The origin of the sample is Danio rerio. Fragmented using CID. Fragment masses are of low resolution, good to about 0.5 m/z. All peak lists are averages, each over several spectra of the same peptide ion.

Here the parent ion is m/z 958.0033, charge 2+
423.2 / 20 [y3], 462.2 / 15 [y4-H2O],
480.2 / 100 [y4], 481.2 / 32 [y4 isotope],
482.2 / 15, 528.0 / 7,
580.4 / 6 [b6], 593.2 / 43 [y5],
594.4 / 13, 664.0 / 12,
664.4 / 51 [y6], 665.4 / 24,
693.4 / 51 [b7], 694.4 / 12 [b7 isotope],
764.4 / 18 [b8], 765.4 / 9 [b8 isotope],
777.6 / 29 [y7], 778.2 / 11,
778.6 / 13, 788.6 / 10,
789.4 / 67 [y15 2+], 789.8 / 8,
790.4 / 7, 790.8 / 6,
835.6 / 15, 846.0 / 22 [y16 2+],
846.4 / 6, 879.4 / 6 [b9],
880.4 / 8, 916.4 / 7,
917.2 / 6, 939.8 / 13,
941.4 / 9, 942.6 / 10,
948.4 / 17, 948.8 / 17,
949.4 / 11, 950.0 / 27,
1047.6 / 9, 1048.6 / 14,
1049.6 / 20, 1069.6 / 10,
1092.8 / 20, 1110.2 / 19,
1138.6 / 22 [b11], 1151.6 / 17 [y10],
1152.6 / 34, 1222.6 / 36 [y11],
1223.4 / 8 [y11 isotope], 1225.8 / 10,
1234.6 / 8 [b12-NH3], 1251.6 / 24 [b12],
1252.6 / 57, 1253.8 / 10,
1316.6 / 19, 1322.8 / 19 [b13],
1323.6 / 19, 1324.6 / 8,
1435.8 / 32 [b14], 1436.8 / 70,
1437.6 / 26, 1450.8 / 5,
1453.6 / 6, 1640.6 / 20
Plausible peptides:
- Q[-17.0265]LIQGGLADC[+57.0215]VLALGFEK, secure, 99%
Modified residues: cyclisation to pyroglutamate on Q1 and carbamidomethylation on C10; Formula: C86H139N21O26S; Matched intensity: 50%; Bond coverage: 11 of 17; Stretches of unproven order: Q1-L2, Q4-G6, C10-V11, F16-K18